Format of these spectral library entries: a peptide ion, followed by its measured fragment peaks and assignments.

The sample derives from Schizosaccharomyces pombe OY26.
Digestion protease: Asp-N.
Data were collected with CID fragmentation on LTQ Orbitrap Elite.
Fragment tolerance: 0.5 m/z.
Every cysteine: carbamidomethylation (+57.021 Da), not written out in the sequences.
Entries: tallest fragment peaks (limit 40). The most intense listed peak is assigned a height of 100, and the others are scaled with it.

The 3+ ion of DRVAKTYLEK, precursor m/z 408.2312
129.03 11 y1-H2O+
147.00 9 y1+
219.02 7
237.05 16
258.15 9 y2-H2O+
276.13 7 y2+
277.09 9
305.21 22
318.24 20 y8+++ or y5-H2O++
327.58 15
336.11 12 b6++
337.15 11
350.97 10
362.03 8
364.04 12
364.99 7
366.95 16
370.06 40 y9+++
372.13 7
373.02 9
376.12 7
381.20 11
414.16 7
442.25 30 b4+
443.29 8 b4+ iso1
451.57 10
460.34 7
467.86 13
491.51 100
515.16 7
525.34 12
529.91 12 b9-H2O++
538.76 11 b9++
547.83 17
548.80 7
552.35 37 y4+
553.31 12 y4+ iso1
570.38 54 b5+
571.34 17 b5+ iso1
653.35 17 y5+
Match probability: 99%

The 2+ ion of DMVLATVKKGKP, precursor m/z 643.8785
218.96 5 a2+
246.99 9 b2+
314.13 4
346.02 10 b3+
414.28 7
442.25 5
454.66 3
459.21 3 b4+
463.49 6
471.25 4 y9++
512.00 3
521.32 5
528.23 3
529.09 7
530.31 4
541.32 5
557.28 3 y5+
576.53 3
577.54 12 y11-H2O++ or b11-H2O++
585.36 5
586.48 100 y11++ or b11++
587.64 3
595.48 9
599.25 4
607.17 3
613.25 3 b6-H2O+
695.21 3
712.35 3 b7-H2O+
713.38 14
714.64 5
757.50 7 y7+
800.35 4
801.40 3
826.47 8
827.48 3
828.47 8 y8+
829.51 3 y8+ iso1
913.50 3
941.55 5 y9+
986.54 4 b9+
Match probability: 99%